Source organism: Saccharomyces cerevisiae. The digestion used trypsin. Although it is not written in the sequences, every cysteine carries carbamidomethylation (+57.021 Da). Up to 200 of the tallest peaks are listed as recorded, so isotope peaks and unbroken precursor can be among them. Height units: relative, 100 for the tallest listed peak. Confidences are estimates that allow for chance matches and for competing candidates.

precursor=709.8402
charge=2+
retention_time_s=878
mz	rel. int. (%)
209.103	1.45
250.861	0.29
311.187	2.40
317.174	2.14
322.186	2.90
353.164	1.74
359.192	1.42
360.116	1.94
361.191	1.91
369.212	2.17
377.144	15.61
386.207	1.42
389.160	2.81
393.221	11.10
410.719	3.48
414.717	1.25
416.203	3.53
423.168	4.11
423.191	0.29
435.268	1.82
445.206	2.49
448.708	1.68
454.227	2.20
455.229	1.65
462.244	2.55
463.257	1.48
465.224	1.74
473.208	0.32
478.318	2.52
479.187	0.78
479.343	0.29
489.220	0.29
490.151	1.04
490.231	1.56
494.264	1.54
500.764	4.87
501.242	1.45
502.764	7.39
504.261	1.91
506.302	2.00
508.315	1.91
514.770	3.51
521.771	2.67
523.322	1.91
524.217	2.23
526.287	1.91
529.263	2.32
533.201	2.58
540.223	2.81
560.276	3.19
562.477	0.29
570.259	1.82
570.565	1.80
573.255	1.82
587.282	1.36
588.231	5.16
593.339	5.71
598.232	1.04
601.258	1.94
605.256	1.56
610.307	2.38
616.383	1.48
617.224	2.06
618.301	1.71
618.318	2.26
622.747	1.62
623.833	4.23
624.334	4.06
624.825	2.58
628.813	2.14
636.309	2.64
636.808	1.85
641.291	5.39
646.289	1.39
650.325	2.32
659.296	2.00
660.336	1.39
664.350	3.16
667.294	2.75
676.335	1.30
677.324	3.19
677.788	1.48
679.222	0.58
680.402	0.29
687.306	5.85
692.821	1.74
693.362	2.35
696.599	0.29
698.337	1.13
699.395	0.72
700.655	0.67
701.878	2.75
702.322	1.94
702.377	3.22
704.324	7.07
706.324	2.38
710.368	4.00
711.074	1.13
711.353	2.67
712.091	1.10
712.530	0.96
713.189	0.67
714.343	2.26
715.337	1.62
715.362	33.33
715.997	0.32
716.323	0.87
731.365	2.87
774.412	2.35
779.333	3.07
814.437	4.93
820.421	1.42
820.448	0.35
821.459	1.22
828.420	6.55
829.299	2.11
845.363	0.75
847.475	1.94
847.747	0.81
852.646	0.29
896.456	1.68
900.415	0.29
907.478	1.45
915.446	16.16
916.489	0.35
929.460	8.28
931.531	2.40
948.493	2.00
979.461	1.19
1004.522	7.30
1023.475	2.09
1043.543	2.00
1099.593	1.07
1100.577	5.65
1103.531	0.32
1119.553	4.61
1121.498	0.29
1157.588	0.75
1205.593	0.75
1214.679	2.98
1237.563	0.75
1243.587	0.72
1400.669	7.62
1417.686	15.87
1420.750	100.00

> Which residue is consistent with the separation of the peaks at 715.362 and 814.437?
The observed gap, 99.075, agrees with the residue mass of valine (V), 99.068.

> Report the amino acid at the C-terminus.
K, lysine.

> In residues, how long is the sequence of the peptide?
Residue count: 12.

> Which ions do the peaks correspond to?
618.301 is y5; 715.362 is y6 +P; 814.437 is y7 +V; 929.460 is y8 +D; 465.224 is y8(2+); 521.771 is y9(2+) +L; 1157.588 is y10 +D; 636.309 is y11(2+) +N; 377.144 is b3 +FND; 490.231 is b4 +L; 605.256 is b5 +D; 704.324 is b6 +V; 698.337 is y6-NH3; 360.116 is b3-NH3; 473.208 is b4-NH3; 588.231 is b5-NH3; 687.306 is b6-NH3; 454.227 is internal VPEQ; 636.808 is y11(2+)+i

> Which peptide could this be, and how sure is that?
FNDLDVPEQVDK
Confidence in the match: 0.99

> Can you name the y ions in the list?
y5, y6, y7, y8, y9, y10 and y11.

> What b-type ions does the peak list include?
b3, b4, b5 and b6.

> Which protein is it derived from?
Serine/threonine-protein kinase TOR2 (TOR2, P32600), residues 2441 to 2452.

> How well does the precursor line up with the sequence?
Calculation gives m/z 709.8435, hence an error of -4.7 ppm.